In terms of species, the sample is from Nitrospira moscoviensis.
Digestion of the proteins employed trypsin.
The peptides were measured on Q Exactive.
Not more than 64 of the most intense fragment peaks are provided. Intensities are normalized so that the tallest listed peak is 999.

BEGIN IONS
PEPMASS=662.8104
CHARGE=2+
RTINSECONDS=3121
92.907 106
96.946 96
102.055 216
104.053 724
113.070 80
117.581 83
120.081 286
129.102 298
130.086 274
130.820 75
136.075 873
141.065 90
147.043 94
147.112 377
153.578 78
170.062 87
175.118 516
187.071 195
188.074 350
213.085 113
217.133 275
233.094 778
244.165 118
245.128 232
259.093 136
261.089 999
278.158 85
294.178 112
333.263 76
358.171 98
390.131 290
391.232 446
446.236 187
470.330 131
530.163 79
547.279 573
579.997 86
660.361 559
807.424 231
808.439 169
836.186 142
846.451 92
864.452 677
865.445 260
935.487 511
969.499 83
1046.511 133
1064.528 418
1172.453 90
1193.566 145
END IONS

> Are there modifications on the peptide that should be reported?
The answer is no.

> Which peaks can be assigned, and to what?
y1 +R at 175.118, y4 +AAE at 446.236, y5 +T at 547.279, y6 +I at 660.361, y7 +F at 807.424, y8 +G at 864.452, y9 +A at 935.487, y10 +E at 1064.528, y11 +E at 1193.566, b2 +ME at 261.089, b3 +E at 390.131, y3-NH3 at 358.171, y8-H2O at 846.451, y10-H2O at 1046.511, a2 at 233.094, int(EE) at 259.093, immonium E at 102.055, immonium M at 104.053, immonium F at 120.081

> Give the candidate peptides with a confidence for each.
MEEAGFITAAER
Conf.: very strong
Close rivals: -

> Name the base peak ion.
m/z 261.089 is identified as b2, representing the first 2 residues (ME), charge 1+.

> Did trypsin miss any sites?
Missed cleavages: none.

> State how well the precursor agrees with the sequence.
That is an error of -5.0 ppm, since the calculated m/z is 662.8137.